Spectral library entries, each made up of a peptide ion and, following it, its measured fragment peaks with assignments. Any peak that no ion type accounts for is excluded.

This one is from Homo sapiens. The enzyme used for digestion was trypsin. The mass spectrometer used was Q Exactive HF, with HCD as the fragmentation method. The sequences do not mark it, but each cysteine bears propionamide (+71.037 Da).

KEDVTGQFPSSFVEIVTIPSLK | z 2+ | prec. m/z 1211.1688
	173.129: 250 <internal VT-CO>
	185.092: 385 <internal PS>
	201.124: 370 <internal VT>
	240.135: 281 <b2-H2O>
	258.144: 408 <b2>
	260.198: 669 <y2>
	280.165: 509 <internal IPS-H2O>
	298.178: 488 <internal IPS>
	347.231: 351 <y3>
	355.163: 283 <b3-H2O>
	373.173: 569 <b3>
	426.274: 645 <y4-H2O>
	444.283: 9999 <y4>
	472.241: 821 <b4>
	518.263: 338 <internal PSSFV>
	545.296: 326 <a5>
	555.284: 358 <b5-H2O>
	557.366: 866 <y5>
	573.290: 576 <b5>
	630.305: 380 <b6>
	658.415: 1341 <y6>
	711.851: 281 <b13(2+)>
	712.350: 309 <b13(2+) iso1>
	730.370: 259 <a7>
	740.352: 306 <b7-H2O>
	741.346: 602 <b7-NH3>
	757.484: 914 <y7>
	758.365: 1725 <b7>
	767.863: 276 <b14-NH3(2+)>
	776.370: 1251 <b14(2+)>
	832.911: 526 <b15(2+)>
	833.416: 593 <b15(2+) iso1>
	870.576: 373 <y8>
	877.440: 767 <a8>
	887.421: 629 <b8-H2O>
	888.416: 639 <b8-NH3>
	905.438: 3642 <b8>
	923.968: 567 <b17-H2O(2+)>
	932.970: 266 <b17(2+)>
	933.471: 446 <b17(2+) iso1>
	999.613: 527 <y9>
	1073.579: 288 <y20-H2O(2+)>
	1098.673: 272 <y10>
	1158.564: 265 <b11-H2O>
	1176.554: 462 <b11>
	1202.162: 571 <parent-H2O(2+)>
	1202.652: 1296 <parent-NH3(2+)>
	1323.630: 582 <b12>
	1422.697: 936 <b13>
	1516.870: 3650 <y14>
	1534.735: 245 <b14-NH3>
	1551.736: 1194 <b14>
	1663.938: 1333 <y15>
	1763.895: 818 <b16>
	1846.947: 533 <b17-H2O>
	1847.925: 526 <b17-NH3>
	1849.001: 741 <y17>
	1864.955: 581 <b17>
	1950.066: 749 <y18>
	1960.018: 901 <b18-H2O>
	1978.036: 1793 <b18>
Confidence in the match: probable, 90%

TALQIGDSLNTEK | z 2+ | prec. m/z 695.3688
	101.071: 2661 <imm(Q)>
	102.055: 1099 <imm(E)>
	129.102: 6413 <y1-H2O>
	130.087: 1606 <y1-NH3>
	145.098: 2353 <a2>
	147.113: 3965 <y1>
	173.092: 6536 <b2>
	258.146: 1578 <y2-H2O>
	268.168: 1766 <b3-H2O>
	286.176: 2802 <b3>
	377.205: 881 <y3>
	414.236: 1581 <b4>
	491.246: 1286 <y4>
	543.778: 1769 <y10-H2O(2+)>
	604.323: 779 <y5>
	691.361: 2687 <y6>
	806.394: 1083 <y7>
	863.410: 9999 <y8>
	976.499: 8287 <y9>
	1087.523: 3416 <y10-NH3>
	1217.625: 812 <y11>
Confidence in the match: confident, 99%